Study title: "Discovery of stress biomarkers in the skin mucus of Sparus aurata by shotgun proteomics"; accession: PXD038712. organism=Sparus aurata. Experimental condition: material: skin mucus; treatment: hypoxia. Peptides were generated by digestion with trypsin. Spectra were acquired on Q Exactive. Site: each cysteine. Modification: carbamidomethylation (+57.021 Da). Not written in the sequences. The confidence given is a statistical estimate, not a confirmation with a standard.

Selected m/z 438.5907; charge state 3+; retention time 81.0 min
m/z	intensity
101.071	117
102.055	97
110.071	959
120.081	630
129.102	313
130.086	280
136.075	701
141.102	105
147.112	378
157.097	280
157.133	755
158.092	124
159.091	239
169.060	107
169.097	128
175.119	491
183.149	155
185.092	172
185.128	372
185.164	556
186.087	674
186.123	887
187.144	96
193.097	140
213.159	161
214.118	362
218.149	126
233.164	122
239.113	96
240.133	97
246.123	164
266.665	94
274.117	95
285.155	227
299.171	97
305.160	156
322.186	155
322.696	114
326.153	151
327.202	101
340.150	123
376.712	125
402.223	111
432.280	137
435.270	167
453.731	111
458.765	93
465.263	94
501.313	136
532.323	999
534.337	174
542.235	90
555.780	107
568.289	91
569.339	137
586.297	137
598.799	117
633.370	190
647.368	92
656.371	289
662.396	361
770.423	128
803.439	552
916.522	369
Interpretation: LANVLFSHTLAK
How sure: near certain
Competing matches: none
Modified residues: none
Chemical formula: C61H100N16O16
Monoisotopic mass: 1312.7503 Da
Precursor error: -0.0 ppm
Matched intensity: 37%
Backbone bonds with an ion: 9 of 11
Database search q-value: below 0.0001
Protein match: Retinol dehydrogenase 12, like (rdh12l, A0A671WKX3)
Position in protein: 185-196
Taxon: Sparus aurata
Measured neutral mass: 1312.750 Da
Order not shown by the fragments: L1-A2, T9-L10
Annotation:
* 110.071 = Imm-H
* 157.133 = a2
* 120.081 = Imm-F
* 803.439 = y7
* 147.112 = y1
* 185.128 = b2
* 916.522 = y8
* 129.102 = y1-H2O
* 656.371 = y6
* 130.086 = y1-NH3
* 285.155 = int(ANV)
* 432.280 = y4
* 569.339 = y5
* 218.149 = y2
* 402.223 = y7^2+
* 327.202 = int(NVL)
* 299.171 = b3
* 458.765 = y8^2+